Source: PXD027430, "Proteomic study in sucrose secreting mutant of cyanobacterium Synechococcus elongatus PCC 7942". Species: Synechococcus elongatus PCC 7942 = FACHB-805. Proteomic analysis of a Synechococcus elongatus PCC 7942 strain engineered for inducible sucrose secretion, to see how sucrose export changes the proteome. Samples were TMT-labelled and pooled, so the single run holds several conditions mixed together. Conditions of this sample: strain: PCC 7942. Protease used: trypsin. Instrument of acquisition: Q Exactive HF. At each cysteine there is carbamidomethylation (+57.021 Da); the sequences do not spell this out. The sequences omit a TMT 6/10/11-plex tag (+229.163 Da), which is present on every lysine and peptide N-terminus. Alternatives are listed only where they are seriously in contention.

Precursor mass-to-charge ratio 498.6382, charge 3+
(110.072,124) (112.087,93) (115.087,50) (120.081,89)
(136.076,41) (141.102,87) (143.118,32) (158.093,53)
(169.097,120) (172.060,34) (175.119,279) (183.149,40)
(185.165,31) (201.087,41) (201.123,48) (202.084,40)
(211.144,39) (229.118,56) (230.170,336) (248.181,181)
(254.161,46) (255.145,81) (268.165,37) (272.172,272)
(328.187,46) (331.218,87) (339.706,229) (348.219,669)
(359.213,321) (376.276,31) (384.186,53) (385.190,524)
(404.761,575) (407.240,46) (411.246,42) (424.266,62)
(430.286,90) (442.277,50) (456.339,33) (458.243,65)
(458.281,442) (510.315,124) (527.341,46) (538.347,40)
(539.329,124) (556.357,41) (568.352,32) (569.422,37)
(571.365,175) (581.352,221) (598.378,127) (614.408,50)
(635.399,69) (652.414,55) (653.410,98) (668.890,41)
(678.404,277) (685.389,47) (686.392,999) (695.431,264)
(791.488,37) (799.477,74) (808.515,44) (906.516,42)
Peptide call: EVIDLPAVRPR [firm, 99%]
Mods: only the fixed ones | Theoretical neutral mass: 1492.8929 Da | Share of listed intensity explained: 76% | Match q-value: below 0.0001 | Protein: MalK-like protein (cynD, O05347) | Position in protein: 245-255 | Taxon: Synechococcus elongatus | Neutral mass: 1492.893 Da
Fragment ions: imm R-NH3 (112.087), PA-CO internal (141.102), y1-NH3 (158.093), PA internal (169.097), y1 (175.119), LP-CO internal (183.149), ID-CO internal (201.123), LP internal (211.144), ID internal (229.118), tag ion (230.170), y2-H2O (254.161), y2-NH3 (255.145), PAV internal (268.165), y2 (272.172), VID internal (328.187), a1 (331.218), y6-NH3 2+ (339.706), y6 2+ (348.219), b1 (359.213), y7 2+ (404.761), y3-NH3 (411.246), PAVR internal (424.266), a2 (430.286), b2 (458.281), y4-NH3 (510.315), y4 (527.341), y10 2+ (568.352), b3 (571.365), y5-NH3 (581.352), y5 (598.378), y6-NH3 (678.404), b4 (686.392), y6 (695.431), y7-NH3 (791.488), b5 (799.477), y7 (808.515), y8-NH3 (906.516)